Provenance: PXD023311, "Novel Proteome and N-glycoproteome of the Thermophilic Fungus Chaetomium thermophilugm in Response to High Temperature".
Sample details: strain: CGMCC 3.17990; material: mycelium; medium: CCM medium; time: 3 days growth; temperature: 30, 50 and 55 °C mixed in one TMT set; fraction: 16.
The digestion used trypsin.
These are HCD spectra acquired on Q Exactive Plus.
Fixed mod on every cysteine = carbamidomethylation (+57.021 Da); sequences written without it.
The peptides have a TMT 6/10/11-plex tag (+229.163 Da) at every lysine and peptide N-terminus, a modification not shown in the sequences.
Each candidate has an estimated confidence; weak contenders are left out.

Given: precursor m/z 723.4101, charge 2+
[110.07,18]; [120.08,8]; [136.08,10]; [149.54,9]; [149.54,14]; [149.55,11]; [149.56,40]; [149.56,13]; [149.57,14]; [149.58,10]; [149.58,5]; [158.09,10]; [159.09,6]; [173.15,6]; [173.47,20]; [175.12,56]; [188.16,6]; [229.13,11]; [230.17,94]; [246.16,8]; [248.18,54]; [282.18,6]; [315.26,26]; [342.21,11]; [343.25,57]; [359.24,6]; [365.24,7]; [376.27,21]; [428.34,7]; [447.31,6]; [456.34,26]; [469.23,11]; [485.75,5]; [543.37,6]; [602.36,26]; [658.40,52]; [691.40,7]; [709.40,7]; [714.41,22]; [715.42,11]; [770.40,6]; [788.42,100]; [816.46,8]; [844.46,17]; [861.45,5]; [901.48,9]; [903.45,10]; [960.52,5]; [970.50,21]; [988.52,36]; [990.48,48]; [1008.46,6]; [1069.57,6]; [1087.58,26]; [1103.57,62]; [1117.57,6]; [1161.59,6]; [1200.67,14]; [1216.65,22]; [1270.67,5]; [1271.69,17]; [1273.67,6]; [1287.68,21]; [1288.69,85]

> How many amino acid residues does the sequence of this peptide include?
The peptide has 12 residues.

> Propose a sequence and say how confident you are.
LISDGEGSVLAR
Probability correct: 99%

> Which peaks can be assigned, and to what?
158.09 [y1-NH3], 175.12 [y1], 229.13 [y2-NH3], 230.17 [whole tag], 246.16 [y2], 315.26 [a1], 342.21 [y3-NH3], 343.25 [b1], 359.24 [y3], 428.34 [a2], 456.34 [b2], 543.37 [b3], 602.36 [y6], 658.40 [b4], 714.41 [prec-H2O++], 715.42 [b5], 788.42 [y8], 816.46 [a6], 844.46 [b6], 901.48 [b7], 903.45 [y9], 960.52 [a8], 970.50 [b8-H2O], 988.52 [b8], 990.48 [y10], 1069.57 [b9-H2O], 1087.58 [b9], 1103.57 [y11], 1200.67 [b10], 1271.69 [b11]

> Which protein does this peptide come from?
Siroheme synthase (CTHT_0064790, G0SG25, Chaetomium thermophilum), residues 97 to 108.

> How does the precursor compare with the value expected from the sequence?
-2.2 ppm, based on a calculated m/z of 723.4117.

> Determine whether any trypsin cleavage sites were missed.
Missed cleavages: none.